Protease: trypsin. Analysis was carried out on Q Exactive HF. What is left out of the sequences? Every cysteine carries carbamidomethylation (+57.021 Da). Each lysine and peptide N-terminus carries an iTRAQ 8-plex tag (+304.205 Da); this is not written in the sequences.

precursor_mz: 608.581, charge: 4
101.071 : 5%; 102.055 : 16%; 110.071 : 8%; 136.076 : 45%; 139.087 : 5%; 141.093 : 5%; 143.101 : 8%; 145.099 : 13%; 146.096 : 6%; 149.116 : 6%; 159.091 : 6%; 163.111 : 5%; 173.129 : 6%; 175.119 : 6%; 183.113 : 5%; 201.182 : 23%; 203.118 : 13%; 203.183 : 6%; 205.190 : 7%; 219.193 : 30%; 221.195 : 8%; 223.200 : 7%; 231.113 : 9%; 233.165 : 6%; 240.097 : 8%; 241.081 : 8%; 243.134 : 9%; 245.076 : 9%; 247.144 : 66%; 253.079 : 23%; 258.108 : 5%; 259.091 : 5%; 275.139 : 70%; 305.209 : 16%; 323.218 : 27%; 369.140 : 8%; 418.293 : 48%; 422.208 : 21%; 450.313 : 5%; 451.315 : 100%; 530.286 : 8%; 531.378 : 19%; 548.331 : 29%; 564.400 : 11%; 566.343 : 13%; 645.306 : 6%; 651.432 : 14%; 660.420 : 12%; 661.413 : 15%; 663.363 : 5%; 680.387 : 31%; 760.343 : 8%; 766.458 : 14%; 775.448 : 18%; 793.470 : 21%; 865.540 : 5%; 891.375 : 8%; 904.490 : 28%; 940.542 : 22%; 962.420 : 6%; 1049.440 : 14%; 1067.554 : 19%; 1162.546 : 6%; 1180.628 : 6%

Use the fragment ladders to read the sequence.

The precursor ion at m/z 608.581 carries charge 4+, so its neutral mass is 2430.295 Da.

y ladder, starting at 19.018 for water plus a proton, read from the C-terminus:
y1 451.315: +432.297 = K(+304.21)
y2 564.400: +113.085 = L/I
y3 651.432: +87.032 = S
y4 766.458: +115.026 = D
Last y ion to MH+: 1664.84 = an unassigned stretch

b series, reading in from the N-terminus, initial value a proton (1.007):
b1 418.293: +417.286 = L/I with the terminal +304.21
b2 531.378: +113.085 = L/I
b3 660.420: +129.042 = E
b4 775.448: +115.028 = D
b5 904.490: +129.042 = E
b6 1067.554: +163.064 = Y
b7 1180.628: +113.074 = L/I

Between the cleavages of b 1180.628 and y 766.458, by the precursor mass: 485.22 = an unassigned stretch

Partial sequence: LLEDEYL<485.22>DSLK. L stands for leucine or isoleucine, which have the same mass.

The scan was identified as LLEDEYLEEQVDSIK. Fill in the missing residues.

EEQV accounts for the 485.22 gap (calc. 485.212).
Whole peptide: calculated 2430.299 Da, measured 2430.295.

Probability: 0.99
Peak identities: y1 (451.315), y2 (564.400), y3 (651.432), y4 (766.458), b1 (418.293), b2 (531.378), b3 (660.420), b4 (775.448), b5 (904.490), b6 (1067.554), b7 (1180.628), Q immonium (101.071), E immonium (102.055), Y immonium (136.076), intact tag (305.209)